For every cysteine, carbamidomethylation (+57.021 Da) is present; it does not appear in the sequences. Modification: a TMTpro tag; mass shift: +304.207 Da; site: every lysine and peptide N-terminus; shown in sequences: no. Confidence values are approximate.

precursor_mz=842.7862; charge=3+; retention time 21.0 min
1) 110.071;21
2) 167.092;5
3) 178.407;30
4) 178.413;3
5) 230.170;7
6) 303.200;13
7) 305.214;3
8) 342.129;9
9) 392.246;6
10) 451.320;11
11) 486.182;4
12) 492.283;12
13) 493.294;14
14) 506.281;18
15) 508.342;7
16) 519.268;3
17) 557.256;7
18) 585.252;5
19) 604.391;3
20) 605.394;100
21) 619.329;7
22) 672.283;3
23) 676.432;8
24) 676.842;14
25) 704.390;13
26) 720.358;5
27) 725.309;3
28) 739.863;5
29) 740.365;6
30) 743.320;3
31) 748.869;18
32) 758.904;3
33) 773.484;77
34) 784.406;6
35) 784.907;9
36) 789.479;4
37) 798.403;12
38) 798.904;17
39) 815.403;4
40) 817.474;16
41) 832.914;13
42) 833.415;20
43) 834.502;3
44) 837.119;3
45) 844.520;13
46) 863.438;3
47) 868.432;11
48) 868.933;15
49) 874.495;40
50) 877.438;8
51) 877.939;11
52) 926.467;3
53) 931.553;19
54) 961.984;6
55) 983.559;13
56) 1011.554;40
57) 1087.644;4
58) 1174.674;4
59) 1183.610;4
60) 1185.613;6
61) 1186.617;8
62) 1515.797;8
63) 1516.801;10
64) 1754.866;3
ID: STPNLGHPEDSGVSAPAPGK (confident, 99%)
Elemental formula: C97[13C]14H178N26[15N]4O36
Precursor mass error: -0.1 ppm
Explained intensity: 83%
Bonds covered: 17 of 19
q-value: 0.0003
Precursor neutral mass: 2525.337 Da
Order not fixed by the main ion series: P3-N4, P8-E9
Explained peaks: y1 (451.320), y2 (508.342), y3 (605.394), y3^2+ (303.200), y4 (676.432), y5 (773.484), y6 (844.520), y7 (931.553), y9 (1087.644), y10 (1174.674), y13 (1515.797), b1 (392.246), b2 (493.294), b4 (704.390), b5 (817.474), b6 (874.495), b7 (1011.554), b7^2+ (506.281), b9^2+ (619.329), b10^2+ (676.842), b11^2+ (720.358), b12^2+ (748.869), b13^2+ (798.403), b15^2+ (877.438), b12-18^2+ (739.863), b14-18^2+ (832.914), b15-18^2+ (868.432), a5 (789.479), a7 (983.559), internal PED (342.129), internal PEDSG (486.182), internal PNLGH (519.268), internal PEDSGV (585.252), immonium H (110.071), cleaved tag (305.214), b12-18^2+ isotope (740.365), b13^2+ isotope (798.904), b14-18^2+ isotope (833.415), b15-18^2+ isotope (868.933), b15^2+ isotope (877.939), y13 isotope (1516.801)

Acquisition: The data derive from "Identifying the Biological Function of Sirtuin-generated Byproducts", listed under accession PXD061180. The biological source of the sample is Homo sapiens. Digestion was done with trypsin. Fragmentation: HCD; instrument: Orbitrap Fusion Lumos.